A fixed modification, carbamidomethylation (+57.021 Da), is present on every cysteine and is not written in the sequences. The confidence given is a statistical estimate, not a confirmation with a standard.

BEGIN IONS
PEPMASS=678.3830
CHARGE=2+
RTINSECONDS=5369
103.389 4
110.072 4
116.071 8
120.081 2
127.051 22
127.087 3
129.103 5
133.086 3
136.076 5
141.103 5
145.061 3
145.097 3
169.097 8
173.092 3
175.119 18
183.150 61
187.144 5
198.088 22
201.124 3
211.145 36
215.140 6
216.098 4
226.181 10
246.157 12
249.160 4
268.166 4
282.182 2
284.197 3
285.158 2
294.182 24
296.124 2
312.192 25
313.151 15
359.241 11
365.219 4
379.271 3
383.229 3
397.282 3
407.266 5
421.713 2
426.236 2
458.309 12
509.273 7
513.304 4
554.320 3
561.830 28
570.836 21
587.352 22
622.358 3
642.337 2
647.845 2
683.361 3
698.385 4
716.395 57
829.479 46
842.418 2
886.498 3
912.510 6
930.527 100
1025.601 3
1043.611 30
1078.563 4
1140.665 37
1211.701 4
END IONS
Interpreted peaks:
* 930.527 = y8
* 183.150 = PL-28 internal
* 716.395 = y6
* 829.479 = y7
* 1140.665 = y10
* 211.145 = PL internal
* 1043.611 = y9
* 561.830 = y10-18^2
* 312.192 = PLT internal
* 294.182 = PLT-18 internal
* 198.088 = b2-18
* 587.352 = y5
* 570.836 = y10^2
* 175.119 = y1
* 313.151 = b3
* 458.309 = y4
* 246.157 = y2
* 359.241 = y3
* 169.097 = AP internal
* 509.273 = b5-18
* 215.140 = LT internal
* 912.510 = y8-18
* 187.144 = LT-28 internal
* 141.103 = AP-28 internal
* 216.098 = b2
* 513.304 = y9-18^2
* 1211.701 = y11
* 698.385 = y6-18
* 1025.601 = y9-18
* 145.061 = b1
* 383.229 = APLT internal
* 554.320 = PLTIE internal
* 683.361 = PLTIEE internal
* 284.197 = VLA internal
* 622.358 = b6-18
* 426.236 = b4
* 285.158 = a3
* 282.182 = APL internal
Interpretation: [Carbamyl]-TAPLTIEEVLAR, probability 85%; other, probability 15%
Modifications: carbamylation on the N-terminus
Precursor error: +4.3 ppm
Explained intensity: 85%
Precursor neutral mass: 1354.751 Da

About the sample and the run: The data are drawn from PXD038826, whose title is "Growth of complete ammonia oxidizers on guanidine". Origin (species): Candidatus Nitrospira inopinata. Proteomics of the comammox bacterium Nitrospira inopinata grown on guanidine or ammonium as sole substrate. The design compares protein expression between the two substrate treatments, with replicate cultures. Digested with trypsin. Precursors were fragmented using HCD; instrument: Q Exactive HF.